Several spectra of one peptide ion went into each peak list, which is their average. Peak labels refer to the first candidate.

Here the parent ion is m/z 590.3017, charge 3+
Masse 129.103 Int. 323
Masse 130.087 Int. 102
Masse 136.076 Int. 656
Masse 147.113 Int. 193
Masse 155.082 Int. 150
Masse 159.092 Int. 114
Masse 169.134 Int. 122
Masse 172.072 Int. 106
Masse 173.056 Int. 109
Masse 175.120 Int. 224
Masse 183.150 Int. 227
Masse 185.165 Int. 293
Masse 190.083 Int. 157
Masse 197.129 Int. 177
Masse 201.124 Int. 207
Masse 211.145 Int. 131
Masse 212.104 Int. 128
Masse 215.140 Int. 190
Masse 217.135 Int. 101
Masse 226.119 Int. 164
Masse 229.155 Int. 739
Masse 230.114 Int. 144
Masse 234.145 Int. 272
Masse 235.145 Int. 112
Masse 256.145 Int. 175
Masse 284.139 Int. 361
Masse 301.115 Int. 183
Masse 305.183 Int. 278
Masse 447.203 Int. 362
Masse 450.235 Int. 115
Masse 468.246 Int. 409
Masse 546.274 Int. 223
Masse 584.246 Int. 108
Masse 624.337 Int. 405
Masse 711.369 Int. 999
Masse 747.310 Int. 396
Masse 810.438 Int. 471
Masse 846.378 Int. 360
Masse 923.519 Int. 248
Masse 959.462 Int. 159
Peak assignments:
129.103  y1-H2O
130.087  y1-NH3
136.076  imm(Y)
147.113  y1
159.092  imm(W)
173.056  b2
226.119  internal QP
234.145  y2
235.145  y2 iso1
256.145  internal PW-CO
284.139  internal PW
301.115  b3
305.183  y3
447.203  internal PWY
450.235  y4-H2O
468.246  y4
546.274  internal PWYV
584.246  b5
624.337  y6
711.369  y7
747.310  b6
810.438  y8
846.378  b7
923.519  y9
959.462  b8
Top hit: N[+0.9840]GQPWYVLVSGVYASK
Probability: 99%
Monoisotopic mass: 1767.8832 Da; Backbone bonds with an ion: 12 of 15; Protein's organism: Escherichia coli

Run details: Sample organism: Escherichia coli. Tandem mass spectra were obtained by HCD.